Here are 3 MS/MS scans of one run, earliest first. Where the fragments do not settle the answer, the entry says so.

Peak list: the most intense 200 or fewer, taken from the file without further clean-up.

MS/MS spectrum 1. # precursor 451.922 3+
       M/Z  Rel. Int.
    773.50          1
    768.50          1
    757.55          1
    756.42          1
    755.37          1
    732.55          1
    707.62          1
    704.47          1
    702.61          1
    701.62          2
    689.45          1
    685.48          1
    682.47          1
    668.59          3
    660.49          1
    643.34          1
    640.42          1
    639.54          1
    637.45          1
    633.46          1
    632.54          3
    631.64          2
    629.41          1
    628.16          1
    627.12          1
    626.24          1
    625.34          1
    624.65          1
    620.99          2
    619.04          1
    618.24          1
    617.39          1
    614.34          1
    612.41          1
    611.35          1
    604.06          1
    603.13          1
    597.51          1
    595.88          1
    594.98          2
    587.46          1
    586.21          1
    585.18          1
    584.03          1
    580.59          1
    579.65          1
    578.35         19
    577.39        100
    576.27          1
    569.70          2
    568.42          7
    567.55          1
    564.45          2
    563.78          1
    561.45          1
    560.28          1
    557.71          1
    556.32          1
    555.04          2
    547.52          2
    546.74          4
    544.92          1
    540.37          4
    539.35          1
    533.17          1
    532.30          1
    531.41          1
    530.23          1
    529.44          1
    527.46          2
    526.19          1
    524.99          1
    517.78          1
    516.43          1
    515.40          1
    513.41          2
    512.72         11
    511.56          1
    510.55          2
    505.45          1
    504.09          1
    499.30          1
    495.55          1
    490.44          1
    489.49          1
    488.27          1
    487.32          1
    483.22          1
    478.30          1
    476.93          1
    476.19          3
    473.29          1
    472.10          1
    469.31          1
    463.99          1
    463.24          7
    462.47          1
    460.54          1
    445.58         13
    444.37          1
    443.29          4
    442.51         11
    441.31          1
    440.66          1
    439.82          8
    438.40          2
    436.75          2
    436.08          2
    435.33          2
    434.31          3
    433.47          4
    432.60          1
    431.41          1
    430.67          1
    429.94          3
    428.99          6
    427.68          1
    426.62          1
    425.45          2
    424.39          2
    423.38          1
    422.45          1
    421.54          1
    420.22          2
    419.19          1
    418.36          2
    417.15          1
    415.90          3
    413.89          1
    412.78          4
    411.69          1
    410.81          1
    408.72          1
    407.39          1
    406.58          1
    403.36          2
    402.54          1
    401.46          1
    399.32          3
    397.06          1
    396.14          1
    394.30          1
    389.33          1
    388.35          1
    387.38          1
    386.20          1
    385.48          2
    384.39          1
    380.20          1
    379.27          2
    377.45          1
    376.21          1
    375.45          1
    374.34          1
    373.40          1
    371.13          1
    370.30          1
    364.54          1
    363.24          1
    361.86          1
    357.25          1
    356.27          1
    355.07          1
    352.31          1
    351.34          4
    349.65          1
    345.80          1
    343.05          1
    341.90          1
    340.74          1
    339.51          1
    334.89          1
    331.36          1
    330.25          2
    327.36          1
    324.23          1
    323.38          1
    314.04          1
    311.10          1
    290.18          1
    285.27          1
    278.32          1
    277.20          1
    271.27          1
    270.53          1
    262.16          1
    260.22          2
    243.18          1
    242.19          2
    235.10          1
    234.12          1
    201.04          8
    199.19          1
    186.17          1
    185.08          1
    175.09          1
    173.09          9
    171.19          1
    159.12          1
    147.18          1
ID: unidentified
Measured neutral mass: 1352.744 Da

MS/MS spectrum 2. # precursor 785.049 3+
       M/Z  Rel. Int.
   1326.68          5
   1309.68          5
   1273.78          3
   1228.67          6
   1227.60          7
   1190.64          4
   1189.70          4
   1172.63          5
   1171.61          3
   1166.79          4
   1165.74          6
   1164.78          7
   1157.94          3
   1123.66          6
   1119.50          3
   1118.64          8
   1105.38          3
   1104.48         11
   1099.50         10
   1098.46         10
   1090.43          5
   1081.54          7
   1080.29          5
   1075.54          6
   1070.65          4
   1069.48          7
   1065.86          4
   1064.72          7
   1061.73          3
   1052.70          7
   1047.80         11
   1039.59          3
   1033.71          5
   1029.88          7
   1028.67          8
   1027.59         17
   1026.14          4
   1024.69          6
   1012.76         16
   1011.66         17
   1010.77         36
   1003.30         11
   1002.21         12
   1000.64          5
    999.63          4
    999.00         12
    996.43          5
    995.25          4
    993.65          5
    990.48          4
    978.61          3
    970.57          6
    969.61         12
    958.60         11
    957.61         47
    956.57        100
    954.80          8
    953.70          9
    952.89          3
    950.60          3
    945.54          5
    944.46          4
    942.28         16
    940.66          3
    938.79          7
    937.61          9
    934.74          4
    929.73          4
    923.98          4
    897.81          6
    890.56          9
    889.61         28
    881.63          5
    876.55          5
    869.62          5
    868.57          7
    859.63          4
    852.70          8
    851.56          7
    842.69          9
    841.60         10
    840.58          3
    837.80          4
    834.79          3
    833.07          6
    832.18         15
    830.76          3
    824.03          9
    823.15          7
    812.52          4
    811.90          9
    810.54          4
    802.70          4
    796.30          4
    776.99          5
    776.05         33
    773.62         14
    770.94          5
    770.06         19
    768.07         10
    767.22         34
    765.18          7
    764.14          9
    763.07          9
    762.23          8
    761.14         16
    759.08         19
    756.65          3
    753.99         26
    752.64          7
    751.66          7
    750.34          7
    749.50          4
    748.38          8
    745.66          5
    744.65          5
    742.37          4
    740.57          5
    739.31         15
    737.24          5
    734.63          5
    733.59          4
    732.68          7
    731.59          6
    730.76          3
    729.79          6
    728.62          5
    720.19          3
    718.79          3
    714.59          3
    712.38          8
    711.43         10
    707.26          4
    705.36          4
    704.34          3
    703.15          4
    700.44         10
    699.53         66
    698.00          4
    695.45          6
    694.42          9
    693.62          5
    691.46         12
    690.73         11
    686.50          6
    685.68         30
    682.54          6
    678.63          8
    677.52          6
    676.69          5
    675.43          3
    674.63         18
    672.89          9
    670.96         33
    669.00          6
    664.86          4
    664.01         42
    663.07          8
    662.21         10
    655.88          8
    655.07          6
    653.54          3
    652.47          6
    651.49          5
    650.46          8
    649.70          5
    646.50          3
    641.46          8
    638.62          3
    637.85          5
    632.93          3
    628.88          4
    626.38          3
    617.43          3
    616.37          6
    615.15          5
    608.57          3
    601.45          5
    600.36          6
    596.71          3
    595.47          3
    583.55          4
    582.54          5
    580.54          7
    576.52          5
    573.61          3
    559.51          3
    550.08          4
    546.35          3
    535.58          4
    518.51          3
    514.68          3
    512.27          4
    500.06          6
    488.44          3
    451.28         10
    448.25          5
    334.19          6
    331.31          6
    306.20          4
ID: [+57.0215]-FENKDANGQQHAPGWGLDALK 65%; FE[+57.0215]NKDANGQQHAPGWGLDALK 5%
Measured neutral mass: 2352.125 Da
Identified fragments (best match):
331.31 → y3
334.19 → b2
448.25 → b3
616.37 → y6
617.43 → y6 13C
664.01 → b11++
691.46 → b5
699.53 → b12++
776.05 → b14++
832.18 → y16++
953.70 → y18++
956.57 → y9
957.61 → y9 13C
1010.77 → y19++
1027.59 → y10
1028.67 → y10 13C
1047.80 → b19++
1104.48 → b20++
1326.68 → b11

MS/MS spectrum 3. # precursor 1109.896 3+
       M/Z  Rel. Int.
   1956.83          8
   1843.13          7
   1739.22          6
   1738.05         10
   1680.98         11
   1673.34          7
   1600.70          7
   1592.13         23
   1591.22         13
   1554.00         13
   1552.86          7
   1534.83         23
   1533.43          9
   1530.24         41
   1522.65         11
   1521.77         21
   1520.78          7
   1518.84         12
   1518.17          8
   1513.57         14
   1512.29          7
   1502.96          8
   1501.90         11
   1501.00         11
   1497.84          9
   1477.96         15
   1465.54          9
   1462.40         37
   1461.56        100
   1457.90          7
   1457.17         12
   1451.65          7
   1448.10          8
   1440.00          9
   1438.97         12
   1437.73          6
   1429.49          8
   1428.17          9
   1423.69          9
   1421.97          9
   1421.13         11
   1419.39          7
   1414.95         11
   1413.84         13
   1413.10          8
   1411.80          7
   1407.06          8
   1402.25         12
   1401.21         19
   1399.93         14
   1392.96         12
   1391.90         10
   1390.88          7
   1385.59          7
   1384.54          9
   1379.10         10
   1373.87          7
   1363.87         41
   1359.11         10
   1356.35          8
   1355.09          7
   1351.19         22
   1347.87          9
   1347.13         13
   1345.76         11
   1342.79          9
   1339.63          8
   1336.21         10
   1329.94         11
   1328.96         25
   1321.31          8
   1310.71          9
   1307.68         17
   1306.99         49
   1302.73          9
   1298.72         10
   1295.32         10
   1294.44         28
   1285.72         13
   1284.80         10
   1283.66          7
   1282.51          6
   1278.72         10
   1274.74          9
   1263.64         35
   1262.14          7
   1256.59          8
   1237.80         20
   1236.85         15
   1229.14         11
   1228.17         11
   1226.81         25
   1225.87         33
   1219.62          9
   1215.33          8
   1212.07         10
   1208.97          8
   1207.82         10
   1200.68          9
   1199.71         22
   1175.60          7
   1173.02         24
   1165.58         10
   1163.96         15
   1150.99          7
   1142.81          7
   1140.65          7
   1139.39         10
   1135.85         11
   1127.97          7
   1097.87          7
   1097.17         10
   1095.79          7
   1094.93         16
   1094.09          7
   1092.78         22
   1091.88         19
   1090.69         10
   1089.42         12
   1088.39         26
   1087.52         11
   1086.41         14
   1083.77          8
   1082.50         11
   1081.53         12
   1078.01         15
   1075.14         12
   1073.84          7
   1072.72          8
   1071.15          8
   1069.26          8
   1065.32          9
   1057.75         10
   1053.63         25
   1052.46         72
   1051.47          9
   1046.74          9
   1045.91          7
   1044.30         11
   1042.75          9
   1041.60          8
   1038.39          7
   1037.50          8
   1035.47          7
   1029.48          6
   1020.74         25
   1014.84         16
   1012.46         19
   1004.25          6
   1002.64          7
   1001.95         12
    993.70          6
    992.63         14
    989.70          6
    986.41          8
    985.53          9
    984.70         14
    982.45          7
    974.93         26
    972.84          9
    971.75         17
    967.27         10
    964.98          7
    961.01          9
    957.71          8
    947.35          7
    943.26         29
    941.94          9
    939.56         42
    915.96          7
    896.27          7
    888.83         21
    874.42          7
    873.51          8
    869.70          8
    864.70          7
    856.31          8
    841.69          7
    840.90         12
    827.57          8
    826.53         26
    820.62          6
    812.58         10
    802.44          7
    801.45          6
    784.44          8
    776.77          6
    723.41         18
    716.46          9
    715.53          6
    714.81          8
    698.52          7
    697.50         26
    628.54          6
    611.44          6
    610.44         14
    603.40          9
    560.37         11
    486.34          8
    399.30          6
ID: [+57.0215]-VIEQTINEKLPDDFQTAEFLLEHGQLDK 60%
Measured neutral mass: 3326.666 Da
Identified fragments:
399.30 → b3
486.34 → y4-NH3
560.37 → y5
610.44 → b5-H2O
628.54 → b5
697.50 → y6
698.52 → y6 13C
826.53 → y7
888.83 → y15++
939.56 → y8
984.70 → b8
985.53 → b8 13C
1052.46 → y18++
1065.32 → b18++
1199.71 → y10
1200.68 → y10 13C
1207.82 → b10-H2O
1208.97 → b10-H2O 13C
1225.87 → b10
1226.81 → b10 13C
1294.44 → y22++
1399.93 → y12
1401.21 → y24++
1465.54 → y25++
1501.00 → y13
1501.90 → y13 13C
1530.24 → y26++
1552.86 → b13

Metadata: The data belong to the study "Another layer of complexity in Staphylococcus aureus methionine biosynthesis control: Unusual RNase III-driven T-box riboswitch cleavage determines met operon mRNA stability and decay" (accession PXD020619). Sample: Staphylococcus aureus subsp. aureus str. Newman. Conditions of this sample: strain: Newman; material: cells; medium: chemically defined medium without methionine; treatment: methionine addition after methionine deprivation; dose: 10 mM methionine; time: 60 min after methionine addition; method: Orbitrap Elite, label-free. The proteins had been digested by trypsin. The method of fragmentation was CID. Low-resolution MS/MS; allow 0.5 m/z on fragment masses.